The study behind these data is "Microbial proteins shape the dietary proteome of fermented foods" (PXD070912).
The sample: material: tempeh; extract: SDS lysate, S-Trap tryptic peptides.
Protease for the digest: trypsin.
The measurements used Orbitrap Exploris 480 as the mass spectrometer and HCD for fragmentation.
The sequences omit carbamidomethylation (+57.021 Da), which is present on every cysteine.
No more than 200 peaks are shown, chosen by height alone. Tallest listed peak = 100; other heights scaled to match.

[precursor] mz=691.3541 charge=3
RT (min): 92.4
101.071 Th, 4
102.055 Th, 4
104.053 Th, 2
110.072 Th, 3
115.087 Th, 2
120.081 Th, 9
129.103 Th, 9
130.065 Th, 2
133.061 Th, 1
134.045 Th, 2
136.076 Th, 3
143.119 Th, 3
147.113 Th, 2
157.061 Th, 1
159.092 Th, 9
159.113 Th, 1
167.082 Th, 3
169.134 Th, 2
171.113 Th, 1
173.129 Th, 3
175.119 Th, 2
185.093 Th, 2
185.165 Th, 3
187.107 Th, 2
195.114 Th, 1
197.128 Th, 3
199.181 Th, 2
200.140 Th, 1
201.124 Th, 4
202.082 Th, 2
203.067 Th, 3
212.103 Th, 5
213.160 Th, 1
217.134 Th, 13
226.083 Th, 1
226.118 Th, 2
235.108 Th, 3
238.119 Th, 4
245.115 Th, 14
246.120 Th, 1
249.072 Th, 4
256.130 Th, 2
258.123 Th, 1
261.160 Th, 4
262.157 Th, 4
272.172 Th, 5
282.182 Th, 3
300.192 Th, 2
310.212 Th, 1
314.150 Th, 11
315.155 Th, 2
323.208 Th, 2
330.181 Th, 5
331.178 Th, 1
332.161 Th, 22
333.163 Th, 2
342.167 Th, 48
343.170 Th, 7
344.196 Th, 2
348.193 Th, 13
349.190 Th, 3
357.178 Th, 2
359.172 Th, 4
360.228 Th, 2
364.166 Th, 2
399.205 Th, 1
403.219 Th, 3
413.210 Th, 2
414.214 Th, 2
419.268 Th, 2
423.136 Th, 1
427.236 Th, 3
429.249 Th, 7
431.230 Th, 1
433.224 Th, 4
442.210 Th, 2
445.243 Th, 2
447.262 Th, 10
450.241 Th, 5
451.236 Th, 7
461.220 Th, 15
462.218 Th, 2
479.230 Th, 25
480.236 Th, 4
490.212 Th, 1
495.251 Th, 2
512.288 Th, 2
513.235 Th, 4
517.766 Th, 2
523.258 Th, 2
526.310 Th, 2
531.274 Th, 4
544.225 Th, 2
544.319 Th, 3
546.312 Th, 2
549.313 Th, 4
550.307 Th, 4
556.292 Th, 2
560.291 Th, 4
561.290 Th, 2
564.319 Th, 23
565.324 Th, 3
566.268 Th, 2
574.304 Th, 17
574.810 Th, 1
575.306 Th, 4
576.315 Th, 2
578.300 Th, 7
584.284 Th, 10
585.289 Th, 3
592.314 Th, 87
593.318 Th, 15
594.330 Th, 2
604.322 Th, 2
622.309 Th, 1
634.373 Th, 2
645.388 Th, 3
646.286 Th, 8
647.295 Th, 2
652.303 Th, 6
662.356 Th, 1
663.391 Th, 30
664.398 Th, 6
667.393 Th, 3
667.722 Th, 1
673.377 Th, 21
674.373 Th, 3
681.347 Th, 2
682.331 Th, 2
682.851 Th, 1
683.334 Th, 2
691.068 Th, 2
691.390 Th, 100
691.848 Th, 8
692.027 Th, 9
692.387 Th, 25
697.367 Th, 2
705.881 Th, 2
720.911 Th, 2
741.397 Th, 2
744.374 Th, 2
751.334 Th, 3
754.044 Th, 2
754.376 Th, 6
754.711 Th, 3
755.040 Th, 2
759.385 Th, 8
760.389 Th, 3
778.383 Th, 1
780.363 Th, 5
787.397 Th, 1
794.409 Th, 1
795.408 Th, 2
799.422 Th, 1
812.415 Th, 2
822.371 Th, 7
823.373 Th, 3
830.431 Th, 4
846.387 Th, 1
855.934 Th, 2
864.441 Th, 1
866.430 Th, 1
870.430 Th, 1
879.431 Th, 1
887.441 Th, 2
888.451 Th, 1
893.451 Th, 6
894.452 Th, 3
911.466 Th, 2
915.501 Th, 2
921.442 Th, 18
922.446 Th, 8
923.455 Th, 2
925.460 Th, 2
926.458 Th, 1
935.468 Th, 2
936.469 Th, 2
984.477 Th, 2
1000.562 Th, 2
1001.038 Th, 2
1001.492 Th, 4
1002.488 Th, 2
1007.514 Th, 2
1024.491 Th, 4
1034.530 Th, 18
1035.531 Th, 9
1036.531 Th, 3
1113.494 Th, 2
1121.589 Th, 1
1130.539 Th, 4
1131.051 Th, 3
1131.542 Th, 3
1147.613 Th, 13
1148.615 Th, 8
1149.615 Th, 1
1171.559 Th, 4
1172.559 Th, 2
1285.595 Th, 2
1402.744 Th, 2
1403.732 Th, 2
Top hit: AVDAQHEAVILPSAWAAPPE, probability 90%
Elemental formula: C94H142N24O29 | Theoretical neutral mass: 2071.0375 Da | Mass error: +1.5 ppm | Bonds covered: 12 of 19 | Precursor neutral mass: 2071.040 Da | Cleavage: one end was not made by the enzyme
Fragment annotation: y2 (245.115), y3 (342.167), y4 (413.210), y9 (925.460), y15 2+ (794.409), b2 (171.113), b4 (357.178), b7 (751.334), b8 (822.371), b9 (921.442), b9 2+ (461.220), b10 (1034.530), b10 2+ (517.766), b11 (1147.613), b11 2+ (574.304), b14 (1402.744), b16 2+ (830.431), y6-H2O (652.303), a2 (143.119), a9 (893.451), prec 2+ (1036.531), int(PSA-H2O) (238.119), int(PSA) (256.130), int(PSAW) (442.210), int(PSAWAA) (584.284), imm. Q (101.071), imm. E (102.055), imm. H (110.072), imm. W (159.092), y2 iso1 (246.120), y3 iso1 (343.170), b11 2+ iso1 (574.810), int(PSAWAA) iso1 (585.289), b8 iso1 (823.373), a9 iso1 (894.452), b9 iso1 (922.446), b9 iso2 (923.455), y9 iso1 (926.458), b10 iso1 (1035.531), b11 iso1 (1148.615), b11 iso2 (1149.615)